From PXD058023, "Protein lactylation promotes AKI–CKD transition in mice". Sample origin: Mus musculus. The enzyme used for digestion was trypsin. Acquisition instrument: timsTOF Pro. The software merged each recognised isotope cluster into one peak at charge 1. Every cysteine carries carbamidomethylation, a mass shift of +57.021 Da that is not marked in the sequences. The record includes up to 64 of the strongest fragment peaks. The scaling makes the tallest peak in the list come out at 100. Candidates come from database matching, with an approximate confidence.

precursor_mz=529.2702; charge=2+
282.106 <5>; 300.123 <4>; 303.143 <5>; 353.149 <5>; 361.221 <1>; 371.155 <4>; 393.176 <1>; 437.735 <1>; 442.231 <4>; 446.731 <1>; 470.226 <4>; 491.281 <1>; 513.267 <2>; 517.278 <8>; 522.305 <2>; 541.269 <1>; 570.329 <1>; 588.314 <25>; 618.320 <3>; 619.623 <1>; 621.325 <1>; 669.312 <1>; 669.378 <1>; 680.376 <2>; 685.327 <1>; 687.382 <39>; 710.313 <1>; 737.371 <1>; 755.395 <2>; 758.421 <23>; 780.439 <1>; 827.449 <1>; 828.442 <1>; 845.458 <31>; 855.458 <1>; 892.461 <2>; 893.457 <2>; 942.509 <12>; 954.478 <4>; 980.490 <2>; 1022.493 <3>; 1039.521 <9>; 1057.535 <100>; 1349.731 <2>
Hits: {"DPSAVAK[hydroxyisobutyryl]HF": "90%"}
Error: +1.7 ppm; Backbone bonds with an ion: 8 of 8; Termini: one end was not made by the enzyme; Residues the ladder does not order: none
Peak assignments:
y2 303.143
y3 517.278
y4 588.314
y5 687.382
y6 758.421
y7 845.458
y8 942.509
b3 300.123
b4 371.155
b5 470.226
b6 541.269
b7 755.395
b8 892.461
b8(2+) 446.731
y7-H2O 827.449
b3-H2O 282.106
b4-H2O 353.149
a5 442.231
a6 513.267
prec 1057.535
internal VAK[hydroxyisobutyryl]H 522.305